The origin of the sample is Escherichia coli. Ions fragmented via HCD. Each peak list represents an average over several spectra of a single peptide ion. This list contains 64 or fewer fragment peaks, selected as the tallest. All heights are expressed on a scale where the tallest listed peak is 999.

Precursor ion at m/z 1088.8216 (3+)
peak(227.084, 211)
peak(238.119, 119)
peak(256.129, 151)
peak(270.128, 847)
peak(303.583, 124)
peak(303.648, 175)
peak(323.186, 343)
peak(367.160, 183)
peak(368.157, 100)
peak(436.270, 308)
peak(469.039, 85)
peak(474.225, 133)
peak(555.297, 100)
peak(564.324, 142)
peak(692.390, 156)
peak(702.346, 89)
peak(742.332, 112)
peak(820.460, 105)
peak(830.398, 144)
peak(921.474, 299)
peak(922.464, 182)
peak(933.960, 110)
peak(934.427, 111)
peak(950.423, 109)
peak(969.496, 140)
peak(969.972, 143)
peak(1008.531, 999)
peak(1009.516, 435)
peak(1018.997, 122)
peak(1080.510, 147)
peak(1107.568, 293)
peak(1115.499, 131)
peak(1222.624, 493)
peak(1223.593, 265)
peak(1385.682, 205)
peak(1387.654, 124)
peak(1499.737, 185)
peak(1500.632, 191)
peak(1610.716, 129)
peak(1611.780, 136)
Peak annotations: 238.119 is internal PGT-18, 256.129 is internal PGT, 323.186 is y3, 436.270 is y4, 564.324 is y5, 692.390 is y6, 742.332 is b7, 820.460 is y7, 921.474 is y8, 922.464 is y8 iso1, 1008.531 is y9, 1107.568 is y10, 1222.624 is y11, 1385.682 is y12, 1499.737 is y13, 1610.716 is y14-17
Possible peptides:
  DEPGTEISGGWGSNSYQNYDVSTQQQLGDK[+4.0251]	probable
Theoretical neutral mass: 3263.4429 Da
Bond coverage: 12 of 29
Order not shown by the fragments: D1-I7, S8-Q17, G28-K30